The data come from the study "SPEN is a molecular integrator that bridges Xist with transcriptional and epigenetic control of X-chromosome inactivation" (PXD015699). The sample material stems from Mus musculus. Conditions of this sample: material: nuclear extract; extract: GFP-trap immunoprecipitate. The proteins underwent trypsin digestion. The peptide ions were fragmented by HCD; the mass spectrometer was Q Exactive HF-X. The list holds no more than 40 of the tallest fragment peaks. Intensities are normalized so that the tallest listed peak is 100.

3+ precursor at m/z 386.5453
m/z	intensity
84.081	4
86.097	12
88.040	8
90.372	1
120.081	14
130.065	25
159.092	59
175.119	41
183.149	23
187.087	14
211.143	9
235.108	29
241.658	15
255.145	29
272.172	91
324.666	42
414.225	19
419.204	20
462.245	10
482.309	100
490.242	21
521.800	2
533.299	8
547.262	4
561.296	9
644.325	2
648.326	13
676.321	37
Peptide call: DFRAWPLPR
Conf.: confident, 99%
Backbone bonds with an ion: 6 of 8; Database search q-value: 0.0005; From protein: Microtubule-associated protein 6 (Map6, Q7TSJ2); Protein's organism: Mus musculus; Stretches of unproven order: F2-R3, P6-L7
Fragment matches: imm(L/I) 86.097, a1 88.040, imm(F) 120.081, imm(W) 159.092, y1 175.119, internal PL-CO 183.149, internal PL 211.143, a2 235.108, y4(2+) 241.658, y2-NH3 255.145, y2 272.172, internal RAW 414.225, b3 419.204, a4 462.245, y4 482.309, b4 490.242, y8(2+) 521.800, internal FRAW 561.296, a5 648.326, b5 676.321